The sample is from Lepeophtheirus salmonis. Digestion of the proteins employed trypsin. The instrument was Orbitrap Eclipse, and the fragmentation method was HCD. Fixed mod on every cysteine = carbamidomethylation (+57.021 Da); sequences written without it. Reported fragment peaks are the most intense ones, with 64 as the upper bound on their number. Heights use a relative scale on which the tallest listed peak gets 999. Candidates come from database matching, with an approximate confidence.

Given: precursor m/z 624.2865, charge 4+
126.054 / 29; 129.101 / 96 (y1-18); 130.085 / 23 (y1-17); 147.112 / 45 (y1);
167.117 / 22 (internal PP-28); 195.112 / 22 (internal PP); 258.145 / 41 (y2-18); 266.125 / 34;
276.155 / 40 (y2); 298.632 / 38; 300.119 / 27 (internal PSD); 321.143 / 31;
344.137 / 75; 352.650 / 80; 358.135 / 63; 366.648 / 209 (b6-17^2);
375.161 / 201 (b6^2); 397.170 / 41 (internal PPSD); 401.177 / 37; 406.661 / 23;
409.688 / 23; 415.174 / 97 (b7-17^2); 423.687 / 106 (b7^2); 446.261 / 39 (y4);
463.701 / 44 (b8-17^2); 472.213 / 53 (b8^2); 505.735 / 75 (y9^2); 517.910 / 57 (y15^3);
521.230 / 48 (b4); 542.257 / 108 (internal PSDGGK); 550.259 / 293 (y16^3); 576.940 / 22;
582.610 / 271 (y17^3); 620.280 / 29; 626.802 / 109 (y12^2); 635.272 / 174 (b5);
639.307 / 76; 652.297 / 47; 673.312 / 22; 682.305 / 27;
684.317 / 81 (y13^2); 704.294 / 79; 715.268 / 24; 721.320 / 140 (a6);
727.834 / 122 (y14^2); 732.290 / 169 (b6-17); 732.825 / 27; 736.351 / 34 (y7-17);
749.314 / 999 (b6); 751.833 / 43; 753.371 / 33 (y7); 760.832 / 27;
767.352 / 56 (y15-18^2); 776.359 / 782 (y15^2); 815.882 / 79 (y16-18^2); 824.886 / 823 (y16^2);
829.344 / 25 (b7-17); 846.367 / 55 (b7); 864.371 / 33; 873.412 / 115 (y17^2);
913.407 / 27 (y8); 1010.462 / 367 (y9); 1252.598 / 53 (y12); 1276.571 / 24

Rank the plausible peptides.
{"GRFCNNPPPSDGGKPCSGYGLEK": "99%"}

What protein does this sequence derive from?
Female cement gland secreted 2 (A0A649ZU97), residues 731 to 753.

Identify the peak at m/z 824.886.
That's y16^2 at m/z 824.886, in other words the last 16 residues (PPSDGGKPCSGYGLEK), charge 2+.

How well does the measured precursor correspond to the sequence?
Calculation gives m/z 624.2864, hence an error of +0.1 ppm.